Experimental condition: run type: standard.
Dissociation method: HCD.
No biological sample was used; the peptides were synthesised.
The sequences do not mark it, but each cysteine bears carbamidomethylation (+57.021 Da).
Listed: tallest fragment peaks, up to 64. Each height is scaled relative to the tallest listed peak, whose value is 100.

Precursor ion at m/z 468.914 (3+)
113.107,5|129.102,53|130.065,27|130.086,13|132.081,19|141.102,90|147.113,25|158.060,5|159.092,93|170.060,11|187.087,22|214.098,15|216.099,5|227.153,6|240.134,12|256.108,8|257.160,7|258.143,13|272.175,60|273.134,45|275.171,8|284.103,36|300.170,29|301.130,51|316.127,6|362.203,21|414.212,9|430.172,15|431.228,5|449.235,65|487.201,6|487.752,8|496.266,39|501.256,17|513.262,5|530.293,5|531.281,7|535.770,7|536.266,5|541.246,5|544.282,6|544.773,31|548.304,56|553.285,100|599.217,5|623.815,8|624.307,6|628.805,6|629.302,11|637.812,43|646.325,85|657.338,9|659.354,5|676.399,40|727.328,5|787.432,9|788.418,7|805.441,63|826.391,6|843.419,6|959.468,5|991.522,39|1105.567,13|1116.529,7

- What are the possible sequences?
  LWNWEKVSSQK
ID confidence: confident

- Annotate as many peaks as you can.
  129.102: y1-H2O; 130.086: y1-NH3; 147.113: y1; 159.092: immonium W; 216.099: internal SQ; 257.160: y2-H2O; 258.143: y2-NH3; 272.175: a2; 273.134: internal WN-CO; 275.171: y2; 300.170: b2; 301.130: internal WN; 316.127: internal WE; 362.203: y3; 414.212: b3; 430.172: internal NWE; 431.228: y4-H2O; 449.235: y4; 487.752: y8-NH3^2; 496.266: y8^2; 513.262: b8-H2O^2; 530.293: y5-H2O; 531.281: y5-NH3; 544.282: y9-H2O^2; 544.773: y9-NH3^2; 548.304: y5; 553.285: y9^2; 637.812: y10-NH3^2; 646.325: y10^2; 676.399: y6; 787.432: y7-H2O; 788.418: y7-NH3; 805.441: y7; 991.522: y8; 1105.567: y9

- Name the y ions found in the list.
  y1, y2, y3, y4, y5, y6, y7, y8, y9 and y10.

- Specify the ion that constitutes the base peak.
  The identity of the m/z 553.285 peak is y9^2: the last 9 residues (NWEKVSSQK), charge 2+.